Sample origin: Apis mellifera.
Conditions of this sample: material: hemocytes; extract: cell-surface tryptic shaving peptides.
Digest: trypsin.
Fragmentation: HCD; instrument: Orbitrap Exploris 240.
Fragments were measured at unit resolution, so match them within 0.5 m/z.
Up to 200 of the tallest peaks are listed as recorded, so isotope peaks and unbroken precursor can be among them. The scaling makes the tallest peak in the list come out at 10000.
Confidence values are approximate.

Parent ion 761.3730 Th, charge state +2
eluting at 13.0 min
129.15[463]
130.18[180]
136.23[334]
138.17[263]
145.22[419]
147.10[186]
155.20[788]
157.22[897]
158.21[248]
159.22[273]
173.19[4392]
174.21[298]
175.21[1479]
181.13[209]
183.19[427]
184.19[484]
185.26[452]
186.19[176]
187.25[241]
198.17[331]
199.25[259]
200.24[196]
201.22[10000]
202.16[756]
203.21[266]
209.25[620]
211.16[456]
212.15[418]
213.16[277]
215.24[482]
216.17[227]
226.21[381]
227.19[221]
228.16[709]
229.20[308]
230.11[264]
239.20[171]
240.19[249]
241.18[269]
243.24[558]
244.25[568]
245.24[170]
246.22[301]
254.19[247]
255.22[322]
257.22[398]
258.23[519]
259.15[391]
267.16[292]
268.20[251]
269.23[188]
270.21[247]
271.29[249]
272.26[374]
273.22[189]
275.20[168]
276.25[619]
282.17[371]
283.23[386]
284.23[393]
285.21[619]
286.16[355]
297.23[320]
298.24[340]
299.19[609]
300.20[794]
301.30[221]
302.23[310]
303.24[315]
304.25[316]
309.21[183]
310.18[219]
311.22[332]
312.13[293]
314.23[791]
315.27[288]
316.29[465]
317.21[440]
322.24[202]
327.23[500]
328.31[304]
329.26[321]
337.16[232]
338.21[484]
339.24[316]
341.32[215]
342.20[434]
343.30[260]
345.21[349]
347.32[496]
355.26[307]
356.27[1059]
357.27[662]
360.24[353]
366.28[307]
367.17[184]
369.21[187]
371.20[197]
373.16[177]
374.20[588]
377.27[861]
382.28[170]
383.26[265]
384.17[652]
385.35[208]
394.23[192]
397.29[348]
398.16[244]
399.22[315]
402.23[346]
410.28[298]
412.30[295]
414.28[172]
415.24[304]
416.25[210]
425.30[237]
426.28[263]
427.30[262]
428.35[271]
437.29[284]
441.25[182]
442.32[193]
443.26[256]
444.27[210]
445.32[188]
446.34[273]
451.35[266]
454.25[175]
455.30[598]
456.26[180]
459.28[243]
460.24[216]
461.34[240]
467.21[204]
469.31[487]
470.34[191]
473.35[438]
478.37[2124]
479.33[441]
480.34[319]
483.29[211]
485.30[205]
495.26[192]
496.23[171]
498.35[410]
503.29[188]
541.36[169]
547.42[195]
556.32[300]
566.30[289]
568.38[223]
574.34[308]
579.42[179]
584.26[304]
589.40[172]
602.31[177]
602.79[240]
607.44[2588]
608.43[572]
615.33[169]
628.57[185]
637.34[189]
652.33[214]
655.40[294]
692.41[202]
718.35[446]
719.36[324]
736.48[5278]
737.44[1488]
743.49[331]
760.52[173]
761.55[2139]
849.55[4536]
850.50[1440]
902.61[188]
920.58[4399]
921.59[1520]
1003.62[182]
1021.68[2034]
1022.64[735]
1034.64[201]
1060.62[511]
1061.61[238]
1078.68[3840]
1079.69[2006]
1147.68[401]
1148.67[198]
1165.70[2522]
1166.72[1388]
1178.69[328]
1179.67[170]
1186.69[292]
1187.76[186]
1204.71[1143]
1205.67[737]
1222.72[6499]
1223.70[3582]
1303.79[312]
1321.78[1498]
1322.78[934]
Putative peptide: AEVGSGTAIEETTTR - 0.99
PTMs: none
Elemental formula: C61H104N18O27
Monoisotopic mass: 1520.7318 Da
Error: -0.3 ppm
Backbone bonds with an ion: 13 of 14
Protein: Uncharacterized protein LOC409665 isoform X1 (LOC409665, A0A7M7MUX1)
Stretches of unproven order: A1-E2
Labelled peaks: 175.21 [y(1)]; 276.25 [y(2)]; 377.27 [y(3)]; 478.37 [y(4)]; 607.44 [y(5)]; 736.48 [y(6)]; 849.55 [y(7)]; 920.58 [y(8)]; 1021.68 [y(9)]; 1078.68 [y(10)]; 1165.70 [y(11)]; 1222.72 [y(12)]; 1321.78 [y(13)]; 201.22 [b(2)]; 300.20 [b(3)]; 157.22 [y(1)-H2O]; 258.23 [y(2)-H2O]; 1060.62 [y(10)-H2O]; 1147.68 [y(11)-H2O]; 1204.71 [y(12)-H2O]; 1303.79 [y(13)-H2O]; 183.19 [b(2)-H2O]; 426.28 [b(5)-H2O]; 655.40 [b(8)-H2O]; 173.19 [a(2)]; 272.26 [a(3)]; 329.26 [a(4)]; 473.35 [a(6)]; 479.33 [y(4) isotope]; 608.43 [y(5) isotope]; 737.44 [y(6) isotope]; 850.50 [y(7) isotope]; 921.59 [y(8) isotope]; 1022.64 [y(9) isotope]; 1079.69 [y(10) isotope]; 1166.72 [y(11) isotope]; 1223.70 [y(12) isotope]; 1322.78 [y(13) isotope]